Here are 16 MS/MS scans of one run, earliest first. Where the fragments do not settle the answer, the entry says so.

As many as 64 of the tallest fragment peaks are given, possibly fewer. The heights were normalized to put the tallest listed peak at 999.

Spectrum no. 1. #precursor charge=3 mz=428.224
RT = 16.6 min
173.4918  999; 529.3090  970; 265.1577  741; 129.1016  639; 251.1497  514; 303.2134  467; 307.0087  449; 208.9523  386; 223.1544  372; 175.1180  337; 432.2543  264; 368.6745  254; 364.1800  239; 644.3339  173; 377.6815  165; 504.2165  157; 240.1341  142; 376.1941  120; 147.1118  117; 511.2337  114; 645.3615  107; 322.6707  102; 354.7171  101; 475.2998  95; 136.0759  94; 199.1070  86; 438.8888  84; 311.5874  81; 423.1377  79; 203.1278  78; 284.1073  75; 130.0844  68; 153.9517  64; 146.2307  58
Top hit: HLMEKDPEKR (firm)
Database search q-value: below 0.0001
Protein's organism: Mus musculus
Neutral mass: 1281.650 Da
Peak annotations:
  175.12 y1
  223.15 a2
  251.15 b2
  265.16 y4^2
  303.21 y2
  322.67 y5^2
  364.18 b3-H2O
  368.67 b6-H2O^2
  377.68 b6^2
  432.25 y3
  511.23 b4
  529.31 y4
  644.33 y5

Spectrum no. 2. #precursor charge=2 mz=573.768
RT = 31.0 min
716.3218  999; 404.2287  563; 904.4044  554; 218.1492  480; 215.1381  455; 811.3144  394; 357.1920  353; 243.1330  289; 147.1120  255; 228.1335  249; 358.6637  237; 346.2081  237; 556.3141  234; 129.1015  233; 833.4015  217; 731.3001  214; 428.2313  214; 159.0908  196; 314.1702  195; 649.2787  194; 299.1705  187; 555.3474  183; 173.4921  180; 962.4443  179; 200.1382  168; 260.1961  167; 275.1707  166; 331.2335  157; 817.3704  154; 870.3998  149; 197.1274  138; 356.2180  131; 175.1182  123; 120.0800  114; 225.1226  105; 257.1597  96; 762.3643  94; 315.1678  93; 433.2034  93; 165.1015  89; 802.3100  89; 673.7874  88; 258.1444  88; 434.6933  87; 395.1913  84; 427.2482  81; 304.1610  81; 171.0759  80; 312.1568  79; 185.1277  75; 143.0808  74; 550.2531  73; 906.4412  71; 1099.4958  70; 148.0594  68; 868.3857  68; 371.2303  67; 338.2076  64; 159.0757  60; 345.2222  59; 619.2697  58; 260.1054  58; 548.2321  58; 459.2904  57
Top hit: ELSTPERGEE (firm)
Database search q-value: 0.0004
Protein's organism: Mus musculus
Neutral mass: 1145.521 Da
Peak annotations:
  148.06 y1
  215.14 a2
  225.12 b2-H2O
  243.13 b2
  312.16 b3-H2O
  358.66 y6^2
  619.27 y5
  716.32 y6
  817.37 y7
  904.40 y8

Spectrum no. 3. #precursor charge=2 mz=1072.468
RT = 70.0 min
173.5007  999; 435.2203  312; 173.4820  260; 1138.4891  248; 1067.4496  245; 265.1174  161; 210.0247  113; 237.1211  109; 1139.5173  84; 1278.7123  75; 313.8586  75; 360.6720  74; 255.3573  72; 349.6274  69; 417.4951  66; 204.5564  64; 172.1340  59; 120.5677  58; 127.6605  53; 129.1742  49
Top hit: TYANAEQDLASEDDSVSGSGK (tentative)
Neutral mass: 2142.921 Da
Peak annotations:
  237.12 a2
  265.12 b2
  435.22 y5
  1067.45 y11
  1138.49 y12

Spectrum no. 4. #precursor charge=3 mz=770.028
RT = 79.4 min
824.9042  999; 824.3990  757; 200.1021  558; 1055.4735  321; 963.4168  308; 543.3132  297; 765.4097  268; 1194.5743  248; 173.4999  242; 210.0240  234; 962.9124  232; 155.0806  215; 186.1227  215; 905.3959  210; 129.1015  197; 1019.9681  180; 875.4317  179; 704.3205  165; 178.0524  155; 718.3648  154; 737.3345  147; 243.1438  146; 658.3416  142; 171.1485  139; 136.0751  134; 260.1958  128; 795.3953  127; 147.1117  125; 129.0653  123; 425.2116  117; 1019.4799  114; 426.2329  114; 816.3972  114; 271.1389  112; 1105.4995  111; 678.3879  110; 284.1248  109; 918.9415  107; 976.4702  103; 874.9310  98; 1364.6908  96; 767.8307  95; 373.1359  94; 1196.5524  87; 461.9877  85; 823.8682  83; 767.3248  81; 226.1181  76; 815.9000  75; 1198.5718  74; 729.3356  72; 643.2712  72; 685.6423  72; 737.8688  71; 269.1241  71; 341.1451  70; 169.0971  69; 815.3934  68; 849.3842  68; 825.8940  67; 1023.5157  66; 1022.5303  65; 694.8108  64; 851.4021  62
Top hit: AGAASDSTPDAGIGDNLHDGPEIK (firm)
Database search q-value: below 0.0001
Protein's organism: Mus musculus
Neutral mass: 2307.062 Da
Peak annotations:
  129.07 b2
  129.10 y1-H2O
  147.11 y1
  200.10 b3
  243.14 a4
  260.20 y2
  271.14 b4
  284.12 PDA internal
  341.15 PDAG internal
  543.31 y5
  643.27 b8-H2O
  658.34 y6
  718.36 y14^2
  795.40 y7
  815.39 y16-H2O^2
  815.90 y16-NH3^2
  816.40 y16-NH3^2 iso1
  824.40 y16^2
  824.90 y16^2 iso1
  874.93 y17^2
  875.43 y17^2 iso1
  1019.48 y20^2
  1022.53 y9
  1194.57 y11
  1364.69 y13

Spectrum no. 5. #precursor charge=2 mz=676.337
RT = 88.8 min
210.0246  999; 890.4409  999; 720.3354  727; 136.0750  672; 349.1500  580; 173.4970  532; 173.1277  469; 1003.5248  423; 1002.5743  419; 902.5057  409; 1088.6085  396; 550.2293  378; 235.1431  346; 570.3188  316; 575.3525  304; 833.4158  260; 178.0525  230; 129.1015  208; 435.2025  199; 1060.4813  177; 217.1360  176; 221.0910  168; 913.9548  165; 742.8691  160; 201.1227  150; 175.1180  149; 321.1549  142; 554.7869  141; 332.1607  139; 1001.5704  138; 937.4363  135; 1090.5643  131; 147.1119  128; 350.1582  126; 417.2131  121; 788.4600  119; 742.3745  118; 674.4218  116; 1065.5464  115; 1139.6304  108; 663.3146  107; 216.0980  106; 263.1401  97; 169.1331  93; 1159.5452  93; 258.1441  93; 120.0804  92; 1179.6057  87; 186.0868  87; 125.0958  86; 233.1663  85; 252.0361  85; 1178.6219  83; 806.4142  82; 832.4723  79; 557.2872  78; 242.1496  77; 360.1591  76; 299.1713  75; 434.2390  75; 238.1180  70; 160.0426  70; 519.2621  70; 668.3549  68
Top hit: YGQLGLGIDC[Carbamidomethyl]QK (firm)
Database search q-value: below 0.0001
Protein's organism: Mus musculus
Neutral mass: 1350.659 Da
Peak annotations:
  129.10 y1-H2O
  136.08 immonium Y
  147.11 y1
  221.09 b2
  258.14 y2-NH3
  299.17 GQL internal
  321.15 a3
  349.15 b3
  417.21 y7^2
  435.20 y3
  519.26 b5
  550.23 y4
  557.29 y10-H2O^2
  663.31 y5
  720.34 y6
  833.42 y7
  890.44 y8
  1003.52 y9
  1060.48 b10-NH3
Probable second peptide in the scan: VYSVNNVSVITR (2+), giving y1 175.12, b2 263.14, y5 575.35, y6 674.42, y7 788.46, y8 902.51, y9 1001.57, y10 1088.61

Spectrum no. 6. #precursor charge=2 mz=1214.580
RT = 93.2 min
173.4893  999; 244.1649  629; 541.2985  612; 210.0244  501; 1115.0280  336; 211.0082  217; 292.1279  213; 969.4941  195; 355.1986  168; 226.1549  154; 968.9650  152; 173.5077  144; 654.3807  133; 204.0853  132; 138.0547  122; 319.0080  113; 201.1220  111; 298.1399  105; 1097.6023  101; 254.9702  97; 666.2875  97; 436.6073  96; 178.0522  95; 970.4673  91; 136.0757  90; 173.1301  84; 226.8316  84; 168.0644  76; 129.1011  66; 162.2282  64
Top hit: TVYQYQC[Carbamidomethyl]TTWKGEELPAEPK (good)
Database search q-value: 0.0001
Neutral mass: 2427.145 Da
Peak annotations:
  129.10 y1-H2O
  136.08 immonium Y
  173.13 a2
  201.12 b2
  226.15 y2-H2O
  244.16 y2
  298.14 PAE internal
  355.20 y3-H2O
  541.30 y5
  654.38 y6
  968.97 y16^2
  969.49 y9
  1097.60 y10

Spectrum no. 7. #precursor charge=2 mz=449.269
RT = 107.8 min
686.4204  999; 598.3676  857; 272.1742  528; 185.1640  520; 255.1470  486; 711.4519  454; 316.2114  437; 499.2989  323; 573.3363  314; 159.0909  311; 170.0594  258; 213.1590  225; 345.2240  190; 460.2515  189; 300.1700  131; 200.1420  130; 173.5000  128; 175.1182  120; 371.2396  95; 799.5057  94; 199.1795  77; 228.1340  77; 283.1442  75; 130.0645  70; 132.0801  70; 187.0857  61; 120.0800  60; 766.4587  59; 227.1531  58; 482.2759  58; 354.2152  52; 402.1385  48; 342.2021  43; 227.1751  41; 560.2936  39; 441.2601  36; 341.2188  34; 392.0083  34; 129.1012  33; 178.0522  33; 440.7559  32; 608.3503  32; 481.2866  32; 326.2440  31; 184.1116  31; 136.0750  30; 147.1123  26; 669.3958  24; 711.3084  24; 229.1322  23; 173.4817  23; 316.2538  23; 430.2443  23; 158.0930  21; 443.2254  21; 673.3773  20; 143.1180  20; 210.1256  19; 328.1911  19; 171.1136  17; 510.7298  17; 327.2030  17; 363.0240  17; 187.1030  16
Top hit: WLVQVPR (firm)
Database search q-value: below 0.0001
Protein's organism: Mus musculus
Neutral mass: 896.523 Da
Peak annotations:
  158.09 y1-NH3
  159.09 immonium W
  175.12 y1
  228.13 VQ internal
  255.15 y2-NH3
  272.17 y2
  300.17 b2
  327.20 VQV internal
  341.22 LVQ internal
  354.22 y3-NH3
  371.24 y3
  440.76 p-NH3^2
  441.26 p-NH3^2 iso1
  481.29 y4-H2O
  482.28 y4-NH3
  499.30 y4
  598.37 y5
  608.35 b5-H2O
  711.45 y6
Probable second peptide in the scan: VILLDVAR (2+), giving b2 213.16, b3 326.24, y3 345.22, y4 460.25, y5 573.34, y6 686.42, y7 799.51

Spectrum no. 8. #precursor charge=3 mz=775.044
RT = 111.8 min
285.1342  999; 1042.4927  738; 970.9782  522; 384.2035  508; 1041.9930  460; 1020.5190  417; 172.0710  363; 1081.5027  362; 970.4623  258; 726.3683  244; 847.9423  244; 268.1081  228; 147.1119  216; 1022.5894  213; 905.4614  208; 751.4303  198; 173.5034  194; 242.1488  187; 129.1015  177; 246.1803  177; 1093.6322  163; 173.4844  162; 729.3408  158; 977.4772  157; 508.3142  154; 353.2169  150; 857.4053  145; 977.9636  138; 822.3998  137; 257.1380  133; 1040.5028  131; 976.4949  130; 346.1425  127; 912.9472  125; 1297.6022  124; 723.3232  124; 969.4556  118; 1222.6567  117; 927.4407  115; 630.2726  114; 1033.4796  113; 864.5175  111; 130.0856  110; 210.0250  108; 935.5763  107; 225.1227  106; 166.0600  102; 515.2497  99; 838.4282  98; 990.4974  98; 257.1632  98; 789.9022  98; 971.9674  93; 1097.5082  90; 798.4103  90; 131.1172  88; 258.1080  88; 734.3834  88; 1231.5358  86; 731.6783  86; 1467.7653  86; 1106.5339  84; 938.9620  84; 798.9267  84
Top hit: GNLVSIENAQEQAFVTYHM[Oxidation]R (good)
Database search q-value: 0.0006
Protein's organism: Mus musculus
Neutral mass: 2322.110 Da
Peak annotations:
  172.07 b2
  257.16 a3
  723.32 y5
  822.40 y6
  905.46 y7-CH4SO
  969.46 y7
  970.46 y16^2
  1040.50 y8
  1297.60 y10
Probable second peptide in the scan: FHVMDVQGSTEASAIKDYVVK (3+), giving y1 147.11, y2 246.18, b2 285.13, b3 384.20, y4 508.31, b5 630.27, b6 729.34, b7 857.41, y7 864.52, y9 1022.59, y10 1093.63, b11 1231.54, y14 1467.77

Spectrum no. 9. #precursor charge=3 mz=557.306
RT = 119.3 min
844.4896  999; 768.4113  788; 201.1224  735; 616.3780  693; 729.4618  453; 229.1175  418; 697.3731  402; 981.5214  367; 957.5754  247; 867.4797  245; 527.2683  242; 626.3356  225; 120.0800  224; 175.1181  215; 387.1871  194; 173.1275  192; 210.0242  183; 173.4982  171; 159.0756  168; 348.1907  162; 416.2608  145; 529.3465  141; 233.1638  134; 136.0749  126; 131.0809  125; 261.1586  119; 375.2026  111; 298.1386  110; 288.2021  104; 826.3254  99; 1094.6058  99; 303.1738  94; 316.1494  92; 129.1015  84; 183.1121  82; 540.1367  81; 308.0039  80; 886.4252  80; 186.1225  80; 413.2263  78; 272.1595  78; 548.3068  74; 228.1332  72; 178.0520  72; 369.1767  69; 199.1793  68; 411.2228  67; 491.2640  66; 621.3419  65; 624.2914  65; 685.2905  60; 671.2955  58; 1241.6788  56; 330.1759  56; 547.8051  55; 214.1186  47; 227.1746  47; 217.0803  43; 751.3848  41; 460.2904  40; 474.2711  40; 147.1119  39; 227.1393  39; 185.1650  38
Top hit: VESIFLNVAAVNTHR (firm)
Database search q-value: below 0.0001
Protein's organism: Mus musculus
Neutral mass: 1668.896 Da
Peak annotations:
  120.08 immonium F
  175.12 y1
  186.12 NV-CO internal
  201.12 a2
  214.12 NV internal
  217.08 ES internal
  228.13 LN internal
  229.12 b2
  233.16 IF-CO internal
  261.16 IF internal
  298.14 b3-H2O
  316.15 b3
  348.19 SIF internal
  375.20 FLN internal
  411.22 b4-H2O
  413.23 y3
  474.27 FLNV internal
  491.26 y9^2
  527.27 y4
  547.81 y10^2
  548.31 y10^2 iso1
  621.34 y11^2
  626.34 y5
  697.37 y6
  751.38 y7-NH3
  768.41 y7
  867.48 y8
  981.52 y9
  1094.61 y10
  1241.68 y11

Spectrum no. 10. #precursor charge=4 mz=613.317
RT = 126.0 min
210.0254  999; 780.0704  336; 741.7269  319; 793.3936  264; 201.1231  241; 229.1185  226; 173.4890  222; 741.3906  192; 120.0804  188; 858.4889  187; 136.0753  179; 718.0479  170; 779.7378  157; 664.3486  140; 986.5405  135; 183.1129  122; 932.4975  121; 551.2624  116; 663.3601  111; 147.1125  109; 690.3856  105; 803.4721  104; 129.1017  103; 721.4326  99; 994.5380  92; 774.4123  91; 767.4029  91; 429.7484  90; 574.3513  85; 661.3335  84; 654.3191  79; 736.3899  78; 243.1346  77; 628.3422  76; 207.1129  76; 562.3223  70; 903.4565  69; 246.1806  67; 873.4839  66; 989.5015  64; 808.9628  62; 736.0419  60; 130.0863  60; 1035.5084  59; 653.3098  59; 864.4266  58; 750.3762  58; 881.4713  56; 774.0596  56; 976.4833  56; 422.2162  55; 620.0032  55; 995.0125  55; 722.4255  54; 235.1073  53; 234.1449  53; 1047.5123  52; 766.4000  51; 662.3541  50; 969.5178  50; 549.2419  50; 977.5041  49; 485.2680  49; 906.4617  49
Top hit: LDAYNQEKQNFIQHFSQIVK (firm)
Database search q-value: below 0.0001
Protein's organism: Mus musculus
Neutral mass: 2449.239 Da
Peak annotations:
  120.08 immonium F
  129.10 y1-H2O
  130.09 y1-NH3
  136.08 immonium Y
  147.11 y1
  201.12 a2
  229.12 b2
  246.18 y2
  429.75 y7^2
  485.27 y8-NH3^2
  574.35 y5
  663.36 y16^3
  721.43 y6
  736.39 y12-NH3^2
  741.39 y18^3
  741.73 y18^3 iso1
  779.74 y19^3
  780.07 y19^3 iso1
  808.96 y13^2
  858.49 y7
  873.48 y14^2
  969.52 y8-NH3
  986.54 y8
  994.54 y16^2

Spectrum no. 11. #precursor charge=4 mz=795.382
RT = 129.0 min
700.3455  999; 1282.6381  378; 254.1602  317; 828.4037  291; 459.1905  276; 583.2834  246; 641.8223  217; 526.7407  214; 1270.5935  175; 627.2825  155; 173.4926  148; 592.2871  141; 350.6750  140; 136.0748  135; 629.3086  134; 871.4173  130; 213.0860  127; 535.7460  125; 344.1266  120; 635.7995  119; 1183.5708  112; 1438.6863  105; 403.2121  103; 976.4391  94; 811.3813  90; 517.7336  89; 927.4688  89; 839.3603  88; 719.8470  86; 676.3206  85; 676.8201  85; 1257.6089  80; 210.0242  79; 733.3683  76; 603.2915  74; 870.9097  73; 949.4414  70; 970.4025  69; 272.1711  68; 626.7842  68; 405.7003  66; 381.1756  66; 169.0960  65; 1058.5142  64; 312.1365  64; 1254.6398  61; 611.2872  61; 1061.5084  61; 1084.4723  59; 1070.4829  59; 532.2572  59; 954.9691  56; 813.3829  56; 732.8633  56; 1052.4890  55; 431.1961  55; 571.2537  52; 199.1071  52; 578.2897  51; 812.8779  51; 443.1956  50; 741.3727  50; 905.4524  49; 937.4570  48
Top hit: RPHPC[Carbamidomethyl]FTSSLVPTMEPAPDMVQPAEMPR (firm)
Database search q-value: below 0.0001
Protein's organism: Mus musculus
Neutral mass: 3177.499 Da
Peak annotations:
  169.10 PA internal
  199.11 PT internal
  213.09 PD internal
  254.16 b2
  272.17 y2
  344.13 PDM internal
  350.68 y6^2
  381.18 PAPD internal
  403.21 y3
  405.70 y7-H2O^2
  443.20 PDMV internal
  459.19 PTME internal
  526.74 b9-H2O^2
  532.26 y4
  535.75 b9^2
  571.25 PDMVQ internal
  583.28 b10-H2O^2
  592.29 b10^2
  603.29 y5
  611.29 PAPDMV internal
  627.28 y11-NH3^2
  635.80 y11^2
  641.82 b11^2
  700.35 y6
  719.85 y13^2
  811.38 y7-NH3
  828.40 y7
  870.91 b15^2
  871.42 b15^2 iso1
  927.47 y8
  1058.51 y9
  1070.48 b9
  1183.57 b10
  1254.64 a11
  1270.59 y11
  1282.64 b11
  1438.69 y13

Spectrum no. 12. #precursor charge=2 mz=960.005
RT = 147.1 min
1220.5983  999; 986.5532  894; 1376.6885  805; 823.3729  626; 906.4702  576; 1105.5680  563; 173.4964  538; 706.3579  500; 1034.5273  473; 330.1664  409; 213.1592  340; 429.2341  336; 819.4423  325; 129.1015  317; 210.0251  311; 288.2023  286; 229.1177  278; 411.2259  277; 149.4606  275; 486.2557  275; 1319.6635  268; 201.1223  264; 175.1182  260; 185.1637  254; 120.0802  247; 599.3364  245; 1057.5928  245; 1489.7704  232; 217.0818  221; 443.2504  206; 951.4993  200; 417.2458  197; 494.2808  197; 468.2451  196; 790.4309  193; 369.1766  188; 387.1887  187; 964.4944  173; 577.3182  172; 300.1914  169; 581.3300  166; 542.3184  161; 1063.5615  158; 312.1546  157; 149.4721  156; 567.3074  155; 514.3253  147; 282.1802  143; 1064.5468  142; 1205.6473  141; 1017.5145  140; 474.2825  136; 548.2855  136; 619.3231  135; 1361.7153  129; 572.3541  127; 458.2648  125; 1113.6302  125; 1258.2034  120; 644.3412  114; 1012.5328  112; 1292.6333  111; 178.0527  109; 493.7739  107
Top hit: VLSELGVDAQSLSAMEIR selected as M+1 (good)
Neutral mass: 1917.995 Da (M+1 peak)
Peak annotations:
  175.12 y1
  185.16 a2
  201.12 LS internal
  213.16 b2
  217.08 SE internal
  282.18 b3-H2O
  288.20 y2
  300.19 b3
  312.15 LSE-H2O internal
  330.17 LSE internal
  387.19 SELG internal
  411.23 b4-H2O
  417.25 y3
  429.23 b4
  443.25 LSEL internal
  514.33 a5
  542.32 b5
  548.29 y4
  581.33 b6-H2O
  599.34 b6
  619.32 y5
  706.36 y6
  819.44 y7
  906.47 y8
  1012.53 b10
  1017.51 y9-NH3
  1034.53 y9
  1105.57 y10
  1220.60 y11
  1319.66 y12
  1376.69 y13
  1489.77 y14

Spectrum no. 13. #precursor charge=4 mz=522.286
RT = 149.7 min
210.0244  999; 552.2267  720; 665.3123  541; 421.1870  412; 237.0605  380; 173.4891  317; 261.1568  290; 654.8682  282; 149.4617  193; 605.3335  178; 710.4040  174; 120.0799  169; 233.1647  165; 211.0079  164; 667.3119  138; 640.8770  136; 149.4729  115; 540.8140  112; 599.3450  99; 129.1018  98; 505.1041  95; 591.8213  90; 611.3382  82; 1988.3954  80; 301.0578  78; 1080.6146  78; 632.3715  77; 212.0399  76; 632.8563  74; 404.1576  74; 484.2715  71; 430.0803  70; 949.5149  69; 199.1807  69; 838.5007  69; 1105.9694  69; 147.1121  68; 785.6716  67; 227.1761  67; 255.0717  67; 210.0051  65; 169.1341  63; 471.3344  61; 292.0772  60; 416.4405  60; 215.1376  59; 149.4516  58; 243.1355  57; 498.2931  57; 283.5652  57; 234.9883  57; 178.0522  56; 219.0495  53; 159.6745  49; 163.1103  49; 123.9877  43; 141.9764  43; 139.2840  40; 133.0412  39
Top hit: FLVHNVKELEVLLMC[Carbamidomethyl]NK (firm)
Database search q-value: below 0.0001
Protein's organism: Mus musculus
Neutral mass: 2085.115 Da
Peak annotations:
  120.08 immonium F
  129.10 y1-H2O
  133.04 immonium C(cam)
  147.11 y1
  199.18 LL-CO internal
  215.14 EL-CO internal
  227.18 LL internal
  233.16 a2
  243.14 EL internal
  261.16 b2
  292.08 MC[Carbamidomethyl] internal
  404.16 y3-NH3
  421.19 y3
  484.27 b8^2
  540.81 b9^2
  552.23 y4
  605.33 b10^2
  611.34 b5
  654.87 b11^2
  665.31 y5
  710.40 b6
  838.50 b7
  949.51 b8-H2O
  1080.61 b9

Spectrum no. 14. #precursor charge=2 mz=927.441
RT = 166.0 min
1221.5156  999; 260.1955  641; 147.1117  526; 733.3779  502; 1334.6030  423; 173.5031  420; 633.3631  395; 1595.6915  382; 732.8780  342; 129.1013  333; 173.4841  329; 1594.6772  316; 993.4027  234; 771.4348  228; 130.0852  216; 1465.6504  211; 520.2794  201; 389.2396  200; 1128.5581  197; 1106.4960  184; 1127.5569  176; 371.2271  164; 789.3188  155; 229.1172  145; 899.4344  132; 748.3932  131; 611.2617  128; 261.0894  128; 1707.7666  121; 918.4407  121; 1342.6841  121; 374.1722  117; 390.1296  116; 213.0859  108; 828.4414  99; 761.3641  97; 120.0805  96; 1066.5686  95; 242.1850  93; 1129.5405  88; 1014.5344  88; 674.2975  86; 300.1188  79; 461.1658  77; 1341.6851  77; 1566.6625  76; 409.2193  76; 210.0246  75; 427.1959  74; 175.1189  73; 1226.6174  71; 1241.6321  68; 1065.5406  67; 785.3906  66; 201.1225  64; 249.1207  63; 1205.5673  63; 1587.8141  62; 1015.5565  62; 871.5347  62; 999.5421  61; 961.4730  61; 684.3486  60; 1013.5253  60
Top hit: [Gln->pyro-Glu]-QYDAGRDGFIDLMELK (firm)
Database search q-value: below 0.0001
Protein's organism: Mus musculus
Neutral mass: 1852.867 Da
Peak annotations:
  120.08 immonium F
  129.10 y1-H2O
  130.09 y1-NH3
  147.11 y1
  201.12 ID-CO internal
  229.12 ID internal
  242.19 y2-H2O
  260.20 y2
  261.09 ME internal
  371.23 y3-H2O
  374.17 LME internal
  389.24 y3
  390.13 b3
  461.17 b4
  520.28 y4
  611.26 b11^2
  633.36 y5
  674.30 b6
  732.88 y13^2
  733.38 y13^2 iso1
  748.39 y6
  789.32 b7
  918.44 p-H2O^2
  993.40 b9
  1106.50 b10
  1221.52 b11
  1334.60 b12
  1465.65 b13
  1594.68 b14
  1595.69 b14 iso1
  1707.77 b15

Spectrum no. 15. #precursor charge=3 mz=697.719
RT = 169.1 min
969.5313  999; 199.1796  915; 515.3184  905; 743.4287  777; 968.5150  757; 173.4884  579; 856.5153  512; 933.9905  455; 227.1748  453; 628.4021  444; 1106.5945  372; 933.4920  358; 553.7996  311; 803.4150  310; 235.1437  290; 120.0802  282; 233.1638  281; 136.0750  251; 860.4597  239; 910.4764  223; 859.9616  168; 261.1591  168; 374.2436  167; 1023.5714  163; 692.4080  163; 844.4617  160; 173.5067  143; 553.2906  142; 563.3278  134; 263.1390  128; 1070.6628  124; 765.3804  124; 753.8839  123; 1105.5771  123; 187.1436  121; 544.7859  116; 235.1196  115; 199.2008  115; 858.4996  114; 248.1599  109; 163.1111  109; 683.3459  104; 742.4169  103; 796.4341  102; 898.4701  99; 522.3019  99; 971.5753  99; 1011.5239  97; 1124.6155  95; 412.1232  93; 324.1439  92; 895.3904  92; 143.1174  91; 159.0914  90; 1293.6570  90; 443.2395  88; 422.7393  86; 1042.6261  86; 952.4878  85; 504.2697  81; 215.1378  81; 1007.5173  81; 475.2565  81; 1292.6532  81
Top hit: LIFIVDVWHPELTPQQR (good)
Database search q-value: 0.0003
Protein's organism: Mus musculus
Neutral mass: 2090.135 Da
Peak annotations:
  120.08 immonium F
  159.09 immonium W
  199.18 a2
  227.17 b2
  374.24 b3
  475.26 FIVD internal
  553.29 y9^2
  742.42 y6
  968.52 y8
  1105.58 y9

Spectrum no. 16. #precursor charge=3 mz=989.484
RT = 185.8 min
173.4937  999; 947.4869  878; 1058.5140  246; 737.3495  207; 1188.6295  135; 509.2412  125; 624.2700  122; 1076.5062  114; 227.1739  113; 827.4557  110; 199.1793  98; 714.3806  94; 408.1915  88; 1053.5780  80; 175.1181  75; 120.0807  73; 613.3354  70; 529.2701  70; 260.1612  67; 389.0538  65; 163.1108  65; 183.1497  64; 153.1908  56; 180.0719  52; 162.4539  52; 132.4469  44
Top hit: LLEETQLDMSEFDNLLQPIIDTC[Carbamidomethyl]TK (good)
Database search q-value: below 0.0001
Protein's organism: Mus musculus
Neutral mass: 2965.430 Da
Peak annotations:
  120.08 immonium F
  199.18 a2
  227.17 b2
  408.19 y3
  509.24 y4
  529.27 y9-H2O^2
  624.27 y5
  714.38 b6
  737.35 y6
  827.46 b7
  947.49 y8
  1058.51 y9-NH3
  1188.63 y10

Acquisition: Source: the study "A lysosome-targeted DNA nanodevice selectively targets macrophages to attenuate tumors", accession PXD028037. Taxon: Mus musculus. The study asks why tumor-associated macrophages cross-present antigens poorly, linking this to hyperactive lysosomal cysteine protease activity, and tests a lysosome-targeted DNA nanodevice (E64-DNA) that inhibits these proteases in mouse tumor models. Proteomics compared whole-cell lysates of M1 and M2 bone marrow-derived macrophages and sorted M1-like and M2-like tumor-associated macrophages. Cleavage enzyme: trypsin. Instrument = Orbitrap Fusion Lumos; fragmentation = HCD.